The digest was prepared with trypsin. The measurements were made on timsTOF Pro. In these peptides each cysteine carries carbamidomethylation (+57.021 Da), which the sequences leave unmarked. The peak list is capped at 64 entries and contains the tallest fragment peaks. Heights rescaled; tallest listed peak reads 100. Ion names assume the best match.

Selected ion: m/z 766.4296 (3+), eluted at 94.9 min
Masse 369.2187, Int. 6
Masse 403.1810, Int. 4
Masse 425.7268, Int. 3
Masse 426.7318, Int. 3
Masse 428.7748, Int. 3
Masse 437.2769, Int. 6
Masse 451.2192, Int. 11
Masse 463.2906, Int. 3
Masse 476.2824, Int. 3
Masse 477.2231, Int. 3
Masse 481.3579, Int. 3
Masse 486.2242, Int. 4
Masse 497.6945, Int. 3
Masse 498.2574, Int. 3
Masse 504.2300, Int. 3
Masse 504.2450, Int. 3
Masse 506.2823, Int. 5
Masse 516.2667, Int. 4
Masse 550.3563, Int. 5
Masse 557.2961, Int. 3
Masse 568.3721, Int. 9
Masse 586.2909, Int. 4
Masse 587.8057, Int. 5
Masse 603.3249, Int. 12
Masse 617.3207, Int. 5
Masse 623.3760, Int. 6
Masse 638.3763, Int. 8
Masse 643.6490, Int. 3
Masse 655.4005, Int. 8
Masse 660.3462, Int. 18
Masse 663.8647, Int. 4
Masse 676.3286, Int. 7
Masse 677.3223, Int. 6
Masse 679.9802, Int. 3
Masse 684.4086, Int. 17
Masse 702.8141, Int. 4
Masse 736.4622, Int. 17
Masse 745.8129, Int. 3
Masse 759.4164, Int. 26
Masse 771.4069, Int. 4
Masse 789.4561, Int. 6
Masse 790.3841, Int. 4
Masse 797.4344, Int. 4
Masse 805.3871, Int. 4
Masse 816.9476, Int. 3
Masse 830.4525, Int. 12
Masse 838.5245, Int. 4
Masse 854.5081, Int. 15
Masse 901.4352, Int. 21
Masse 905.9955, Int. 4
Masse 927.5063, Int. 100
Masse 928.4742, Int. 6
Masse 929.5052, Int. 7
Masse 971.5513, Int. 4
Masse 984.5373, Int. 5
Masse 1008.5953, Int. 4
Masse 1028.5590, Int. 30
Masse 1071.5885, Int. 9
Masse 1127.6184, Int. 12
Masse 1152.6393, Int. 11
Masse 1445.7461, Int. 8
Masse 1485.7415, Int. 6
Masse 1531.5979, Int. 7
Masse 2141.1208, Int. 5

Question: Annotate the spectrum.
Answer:
ion	m/z
y5	603.32
y6 +G	660.35
y7 +V	759.42
y8 +A	830.45
y9 +P	927.51
y10 +T	1028.56
y11 +V	1127.62
b5	568.37
b6 +S	655.40
b10	1071.59
b4-H2O	437.28
b5-H2O	550.36
b7-H2O	736.46
b11-H2O	1152.64
SVTD internal	403.18

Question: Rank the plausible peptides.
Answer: ELVLLSVTDTVVTPAVGPMISR
Estimated probability: 99%

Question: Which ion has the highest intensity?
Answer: m/z: 927.5063 | Ion: y9 | Description: the last 9 residues (PAVGPMISR), charge 1+

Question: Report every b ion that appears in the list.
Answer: b5, b6 and b10.

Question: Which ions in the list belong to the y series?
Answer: y5, y6, y7, y8, y9, y10 and y11.

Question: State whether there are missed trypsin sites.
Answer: It has none.